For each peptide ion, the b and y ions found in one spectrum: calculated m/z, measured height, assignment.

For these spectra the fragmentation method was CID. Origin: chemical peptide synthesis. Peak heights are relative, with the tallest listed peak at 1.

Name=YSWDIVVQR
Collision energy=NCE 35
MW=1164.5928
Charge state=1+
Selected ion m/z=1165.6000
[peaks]
(402.246,0.01) y3;(437.182,0.01) b3;(501.314,0.04) y4;(552.209,0.08) b4;(614.398,1.00) y5
(665.293,0.05) b5;(729.425,0.04) y6;(764.361,0.06) b6;(863.430,0.03) b7;(915.505,0.04) y7
(991.488,0.01) b8;(1002.537,0.02) y8

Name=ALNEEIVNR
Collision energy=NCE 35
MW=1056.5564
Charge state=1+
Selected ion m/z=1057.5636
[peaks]
(299.171,0.01) b3;(388.230,0.07) y3;(428.214,0.07) b4;(501.314,0.78) y4;(557.257,0.25) b5
(630.357,1.00) y5;(670.341,0.19) b6;(759.400,0.15) y6;(769.409,0.13) b7;(873.442,0.20) y7
(883.452,0.04) b8;(986.527,0.05) y8

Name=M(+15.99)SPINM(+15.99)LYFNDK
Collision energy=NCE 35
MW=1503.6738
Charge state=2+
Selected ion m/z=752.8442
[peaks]
(235.075,0.03) b2;(262.140,0.02) y2;(332.127,0.01) b3;(376.183,0.06) y3;(400.203,0.01) y6++
(445.212,0.03) b4;(473.721,0.01) y7++;(523.251,0.21) y4;(530.742,0.01) y8++;(559.254,0.01) b5
(587.284,0.01) y9++;(635.810,1.00) y10++;(679.326,0.02) y11++;(686.314,0.16) y5;(706.290,0.03) b6
(799.398,0.07) y6;(819.374,0.05) b7;(946.434,0.06) y7;(982.437,0.08) b8;(1060.477,0.18) y8
(1129.506,0.03) b9;(1173.561,0.02) y9;(1243.549,0.02) b10;(1270.614,0.26) y10;(1357.646,0.01) y11
(1358.576,0.02) b11

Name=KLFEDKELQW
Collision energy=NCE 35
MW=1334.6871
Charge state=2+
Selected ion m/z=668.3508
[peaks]
(205.097,0.06) y1;(242.186,0.18) b2;(317.166,0.02) b5++;(333.156,0.15) y2;(352.192,0.01) y5++
(381.213,0.01) b6++;(389.255,0.19) b3;(445.735,0.02) b7++;(446.240,0.06) y3;(474.227,0.01) y7++
(502.277,0.13) b8++;(518.297,0.26) b4;(547.761,0.01) y8++;(566.306,1.00) b9++;(575.282,0.46) y4
(604.303,0.04) y9++;(633.324,0.48) b5;(703.377,0.28) y5;(761.419,0.21) b6;(818.404,0.36) y6
(890.462,0.35) b7;(947.447,0.28) y7;(1003.546,0.76) b8;(1094.515,0.82) y8;(1131.604,0.29) b9
(1207.599,0.50) y9

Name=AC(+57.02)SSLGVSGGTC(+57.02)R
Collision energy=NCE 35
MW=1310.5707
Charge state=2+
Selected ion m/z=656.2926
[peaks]
(175.119,0.01) y1;(232.075,0.05) b2;(319.107,0.03) b3;(319.140,0.03) y6++;(335.150,0.16) y2
(368.674,0.01) y7++;(397.185,0.01) y8++;(406.139,0.02) b4;(436.197,0.04) y3;(453.727,0.01) y9++
(493.219,0.10) y4;(497.243,0.02) y10++;(519.223,0.13) b5;(540.759,0.04) y11++;(550.240,0.34) y5
(576.245,0.15) b6;(620.774,0.06) y12++;(637.272,1.00) y6;(675.313,0.15) b7;(736.341,0.18) y7
(762.345,0.09) b8;(793.362,0.86) y8;(819.367,0.03) b9;(876.388,0.02) b10;(906.446,0.13) y9
(977.436,0.06) b11;(993.478,0.10) y10;(1080.510,0.24) y11;(1137.466,0.01) b12

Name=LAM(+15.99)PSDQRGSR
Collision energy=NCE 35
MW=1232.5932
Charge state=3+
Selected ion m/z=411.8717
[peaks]
(160.090,0.01) y3++;(175.119,0.01) y1;(185.128,0.06) b2;(238.140,0.01) y4++;(262.151,0.01) y2
(302.170,0.59) y5++;(319.172,0.01) y3;(332.164,0.08) b3;(359.683,0.01) y6++;(403.199,0.01) y7++
(429.217,0.01) b4;(451.726,1.00) y8++;(458.221,0.01) b8++;(475.274,0.01) y4;(486.732,0.01) b9++
(516.249,0.01) b5;(525.243,0.47) y9++;(560.762,0.12) y10++;(603.332,0.01) y5;(631.276,0.13) b6
(718.359,0.01) y6;(759.334,0.01) b7;(805.391,0.01) y7;(902.444,0.01) y8